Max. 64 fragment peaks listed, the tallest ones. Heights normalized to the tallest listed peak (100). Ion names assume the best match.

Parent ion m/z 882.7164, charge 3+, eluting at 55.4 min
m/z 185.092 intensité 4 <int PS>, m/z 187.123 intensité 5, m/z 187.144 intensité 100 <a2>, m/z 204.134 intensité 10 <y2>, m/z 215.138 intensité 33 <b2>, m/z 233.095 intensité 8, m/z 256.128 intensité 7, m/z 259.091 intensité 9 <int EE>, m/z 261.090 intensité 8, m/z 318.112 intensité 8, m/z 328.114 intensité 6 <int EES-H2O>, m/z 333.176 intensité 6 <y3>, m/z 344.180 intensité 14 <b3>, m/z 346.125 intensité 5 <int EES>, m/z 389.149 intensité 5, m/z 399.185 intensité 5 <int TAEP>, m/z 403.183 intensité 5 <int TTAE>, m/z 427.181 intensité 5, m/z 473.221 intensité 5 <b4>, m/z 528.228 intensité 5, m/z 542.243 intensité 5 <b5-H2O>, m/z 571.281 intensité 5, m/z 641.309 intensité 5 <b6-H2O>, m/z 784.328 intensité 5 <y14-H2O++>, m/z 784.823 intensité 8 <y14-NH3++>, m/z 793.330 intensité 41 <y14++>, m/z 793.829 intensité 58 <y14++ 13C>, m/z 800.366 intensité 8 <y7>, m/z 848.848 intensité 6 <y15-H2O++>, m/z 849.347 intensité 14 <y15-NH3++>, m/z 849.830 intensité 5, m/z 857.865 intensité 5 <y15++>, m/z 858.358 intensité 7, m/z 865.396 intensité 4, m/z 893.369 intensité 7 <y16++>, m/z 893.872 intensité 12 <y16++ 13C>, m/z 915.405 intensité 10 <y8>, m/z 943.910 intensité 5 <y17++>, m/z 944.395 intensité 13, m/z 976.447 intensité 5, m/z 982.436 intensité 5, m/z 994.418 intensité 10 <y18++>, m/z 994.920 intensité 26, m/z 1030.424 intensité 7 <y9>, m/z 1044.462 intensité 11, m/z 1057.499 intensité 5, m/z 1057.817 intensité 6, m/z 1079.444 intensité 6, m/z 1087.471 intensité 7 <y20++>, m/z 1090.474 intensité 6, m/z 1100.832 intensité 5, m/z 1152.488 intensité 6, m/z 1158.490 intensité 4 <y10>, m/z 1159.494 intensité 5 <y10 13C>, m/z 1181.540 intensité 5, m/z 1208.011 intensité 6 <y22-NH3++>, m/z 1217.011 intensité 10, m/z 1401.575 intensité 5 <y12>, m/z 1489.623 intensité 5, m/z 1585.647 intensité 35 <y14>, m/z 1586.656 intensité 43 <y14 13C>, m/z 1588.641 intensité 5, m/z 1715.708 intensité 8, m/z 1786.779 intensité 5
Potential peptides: {"TIEESVTTAEPSNEQDDGC(+57.02)HLEGK": "very high, 99%"}
Modified residues: carbamidomethylation on C19
Molecular formula: C106H168N30O47S
Mass error: -4.7 ppm
Share of listed intensity explained: 71%
Precursor neutral mass: 2645.127 Da

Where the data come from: organism=Cricetulus griseus. Experimental condition: strain: CHO-K1 (monoclonal antibody producing); material: cells; medium: SFM-II; treatment: 37 °C (no shift). Protease for the digest: trypsin. Instrument = Orbitrap Eclipse; fragmentation = HCD.